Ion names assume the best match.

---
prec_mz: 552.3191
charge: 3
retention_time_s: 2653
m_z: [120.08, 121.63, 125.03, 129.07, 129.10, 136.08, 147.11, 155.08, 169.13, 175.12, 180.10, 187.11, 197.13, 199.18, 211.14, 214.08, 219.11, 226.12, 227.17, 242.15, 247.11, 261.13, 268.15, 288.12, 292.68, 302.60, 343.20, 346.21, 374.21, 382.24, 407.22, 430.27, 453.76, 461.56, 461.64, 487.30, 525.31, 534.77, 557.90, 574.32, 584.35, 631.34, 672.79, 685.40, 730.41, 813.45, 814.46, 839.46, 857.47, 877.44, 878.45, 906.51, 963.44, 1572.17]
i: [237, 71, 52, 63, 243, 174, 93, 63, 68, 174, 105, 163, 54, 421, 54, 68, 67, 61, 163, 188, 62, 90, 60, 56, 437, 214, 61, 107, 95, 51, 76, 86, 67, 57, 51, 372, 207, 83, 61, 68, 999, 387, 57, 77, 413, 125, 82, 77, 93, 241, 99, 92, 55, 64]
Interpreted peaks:
y1: 175.12
y4: 430.27
y5: 487.30
y6: 584.35
y6^2: 292.68
y7: 685.40
y7^2: 343.20
b2: 129.07
b3: 242.15
b9: 857.47
b9-H2O: 839.46
int. PGA: 226.12
int. TDA: 288.12
Best candidate: GALLKTDASLTPGAIAR 99%
Modified residues: none
Monoisotopic mass: 1653.9414 Da
Precursor mass error: -3.6 ppm
Share of listed intensity explained: 35%
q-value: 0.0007
Order taken from the database: G1-A2, L4-S9, A14-A16

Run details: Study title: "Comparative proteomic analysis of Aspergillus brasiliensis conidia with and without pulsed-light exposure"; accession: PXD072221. Sample organism: Aspergillus brasiliensis CBS 101740. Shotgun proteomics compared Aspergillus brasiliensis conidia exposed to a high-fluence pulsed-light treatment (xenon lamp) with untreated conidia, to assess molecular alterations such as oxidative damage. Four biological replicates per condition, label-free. Experimental condition: strain: CBS 101740; material: conidia; treatment: untreated control; dose: 0 J/cm2. Digest: trypsin. Measurements were performed with Q Exactive HF as the instrument.